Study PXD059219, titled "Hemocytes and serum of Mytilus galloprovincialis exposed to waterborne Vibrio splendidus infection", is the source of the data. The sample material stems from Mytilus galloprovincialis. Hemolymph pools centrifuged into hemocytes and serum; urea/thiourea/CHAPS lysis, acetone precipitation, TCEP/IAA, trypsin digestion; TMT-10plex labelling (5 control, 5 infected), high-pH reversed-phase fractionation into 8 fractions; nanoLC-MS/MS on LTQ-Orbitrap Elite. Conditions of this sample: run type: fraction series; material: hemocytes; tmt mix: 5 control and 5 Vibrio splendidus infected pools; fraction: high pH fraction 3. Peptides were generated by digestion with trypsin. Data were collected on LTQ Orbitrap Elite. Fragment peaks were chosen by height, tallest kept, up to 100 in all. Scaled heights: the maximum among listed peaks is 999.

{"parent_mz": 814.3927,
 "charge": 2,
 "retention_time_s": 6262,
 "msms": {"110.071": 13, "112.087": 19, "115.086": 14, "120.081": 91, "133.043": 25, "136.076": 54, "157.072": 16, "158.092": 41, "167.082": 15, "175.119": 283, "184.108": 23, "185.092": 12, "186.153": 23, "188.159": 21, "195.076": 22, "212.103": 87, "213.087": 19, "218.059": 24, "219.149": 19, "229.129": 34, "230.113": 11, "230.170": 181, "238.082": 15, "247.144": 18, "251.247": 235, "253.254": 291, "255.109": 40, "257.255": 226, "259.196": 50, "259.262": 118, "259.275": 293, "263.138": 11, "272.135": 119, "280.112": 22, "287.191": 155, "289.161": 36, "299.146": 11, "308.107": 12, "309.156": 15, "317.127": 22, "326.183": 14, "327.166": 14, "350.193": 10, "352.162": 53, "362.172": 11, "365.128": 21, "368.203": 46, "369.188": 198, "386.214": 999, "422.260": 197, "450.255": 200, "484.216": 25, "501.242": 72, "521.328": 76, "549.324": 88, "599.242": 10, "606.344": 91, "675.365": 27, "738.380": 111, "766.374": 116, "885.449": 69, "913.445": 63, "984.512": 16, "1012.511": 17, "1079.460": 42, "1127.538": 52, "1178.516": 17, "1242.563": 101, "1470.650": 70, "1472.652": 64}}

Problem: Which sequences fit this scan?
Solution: {"[TMT6plex]-GYVGC[Carbamidomethyl]FVDDPNR": "very strong"}

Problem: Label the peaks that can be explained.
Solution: 175.119 is y1+, 289.161 is y2+, 386.214 is y3+, 501.242 is y4+, 1079.460 is y9+, 1178.516 is y10+, 287.191 is b1+, 450.255 is b2+, 549.324 is b3+, 606.344 is b4+, 766.374 is b5+, 913.445 is b6+, 1012.511 is b7+, 1127.538 is b8+, 1242.563 is b9+, 158.092 is y1-NH3+, 272.135 is y2-NH3+, 368.203 is y3-H2O+, 369.188 is y3-NH3+, 484.216 is y4-NH3+, 599.242 is y5-NH3+, 259.196 is a1+, 422.260 is a2+, 521.328 is a3+, 738.380 is a5+, 885.449 is a6+, 984.512 is a7+, 184.108 is int. PN-CO, 185.092 is int. DP-CO, 212.103 is int. PN, 213.087 is int. DP, 218.059 is int. GC[Carbamidomethyl], 219.149 is int. FV-CO, 247.144 is int. FV, 263.138 is int. YV, 280.112 is int. C[Carbamidomethyl]F-CO, 308.107 is int. C[Carbamidomethyl]F, 317.127 is int. VGC[Carbamidomethyl], 362.172 is int. FVD, 365.128 is int. GC[Carbamidomethyl]F, 112.087 is R-NH3 immonium, 120.081 is F immonium, 133.043 is C(cam) immonium, 136.076 is Y immonium, 230.170 is intact tag

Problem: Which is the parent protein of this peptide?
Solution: WSC domain-containing protein (MGAL_10B067460, A0A8B6EF31), residues 66 to 77.